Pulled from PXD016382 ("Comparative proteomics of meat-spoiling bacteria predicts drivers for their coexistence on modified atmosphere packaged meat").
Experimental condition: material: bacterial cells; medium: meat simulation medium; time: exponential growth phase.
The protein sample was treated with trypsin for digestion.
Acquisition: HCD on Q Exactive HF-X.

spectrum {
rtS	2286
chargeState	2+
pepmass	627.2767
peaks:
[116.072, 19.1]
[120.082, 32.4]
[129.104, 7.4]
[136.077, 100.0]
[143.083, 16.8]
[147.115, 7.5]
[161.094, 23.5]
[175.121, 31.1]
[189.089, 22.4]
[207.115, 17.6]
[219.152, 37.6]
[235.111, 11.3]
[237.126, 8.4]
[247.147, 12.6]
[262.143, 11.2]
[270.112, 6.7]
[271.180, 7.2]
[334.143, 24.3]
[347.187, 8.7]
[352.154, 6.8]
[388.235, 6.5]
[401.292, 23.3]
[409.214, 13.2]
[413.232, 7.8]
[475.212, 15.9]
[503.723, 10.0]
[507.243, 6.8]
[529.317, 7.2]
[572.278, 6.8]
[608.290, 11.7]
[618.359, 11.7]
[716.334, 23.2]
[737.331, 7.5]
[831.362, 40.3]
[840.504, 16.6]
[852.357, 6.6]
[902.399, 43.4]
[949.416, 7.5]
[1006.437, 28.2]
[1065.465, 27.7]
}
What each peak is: y1+ at 147.115; y2+ at 262.143; y3+ at 409.214; y4+ at 572.278; y6+ at 716.334; y7+ at 831.362; y8+ at 902.399; y9+ at 1065.465; b2+ at 189.089; b3+ at 352.154; y1-H2O+ at 129.104; b3-H2O+ at 334.143; a2+ at 161.094; int YA-CO at 207.115; int YA at 235.111; Imm-F at 120.082; Imm-Y at 136.077
Best candidate: STYADGSYFDK
Probability correct: 0.99
Mods: none | Chemical formula: C56H76N12O21 | Calculated mass: 1252.5248 Da | Mass error: +11.2 ppm | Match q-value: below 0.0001 | Order not shown by the fragments: S1-T2, G6-S7
Likely interfering peptide: VFGPDETMSNR (2+), giving y1+ at 175.121; b2+ at 247.147; y4+ at 507.243; y5+ at 608.290; y6+ at 737.331; y7+ at 852.357; y8+ at 949.416; y9+ at 1006.437